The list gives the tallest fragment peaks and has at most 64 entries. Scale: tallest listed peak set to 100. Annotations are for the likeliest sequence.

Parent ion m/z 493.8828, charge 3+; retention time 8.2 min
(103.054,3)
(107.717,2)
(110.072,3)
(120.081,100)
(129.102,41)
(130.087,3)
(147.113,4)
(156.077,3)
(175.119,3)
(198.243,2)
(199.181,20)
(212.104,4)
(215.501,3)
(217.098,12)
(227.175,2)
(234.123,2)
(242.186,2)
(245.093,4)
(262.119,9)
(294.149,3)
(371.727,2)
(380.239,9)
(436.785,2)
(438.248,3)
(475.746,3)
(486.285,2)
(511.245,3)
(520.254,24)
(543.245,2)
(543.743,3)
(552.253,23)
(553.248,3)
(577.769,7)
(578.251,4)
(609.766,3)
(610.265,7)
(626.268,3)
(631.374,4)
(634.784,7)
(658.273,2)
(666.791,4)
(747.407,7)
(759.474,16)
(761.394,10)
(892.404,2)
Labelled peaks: 110.072 -> imm H, 120.081 -> imm F, 129.102 -> y1-18, 130.087 -> y1-17, 147.113 -> y1, 212.104 -> int(PN), 234.123 -> a2, 245.093 -> b2-17, 262.119 -> b2, 294.149 -> y2, 520.254 -> y9-64(2+), 543.245 -> y9-18(2+), 543.743 -> y9-17(2+), 552.253 -> y9(2+), 577.769 -> y10-64(2+), 609.766 -> y10(2+), 666.791 -> y11(2+), 892.404 -> y7
Possible peptides: {"FNDPNAKDM[Oxidation]HM[Oxidation]K": "99%"}
PTMs: oxidation on M9 and oxidation on M11 | Formula: C61H94N18O21S2 | Error: -1.1 ppm | Share of listed intensity explained: 63% | Backbone bonds with an ion: 6 of 11 | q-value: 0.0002

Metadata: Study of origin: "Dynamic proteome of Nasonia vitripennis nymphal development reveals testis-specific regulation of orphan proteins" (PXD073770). The biological source of the sample is Nasonia vitripennis. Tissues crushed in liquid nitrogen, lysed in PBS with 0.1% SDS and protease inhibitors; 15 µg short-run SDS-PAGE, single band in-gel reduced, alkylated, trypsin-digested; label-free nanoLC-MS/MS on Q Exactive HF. Digest: trypsin. Instrument | Q Exactive HF.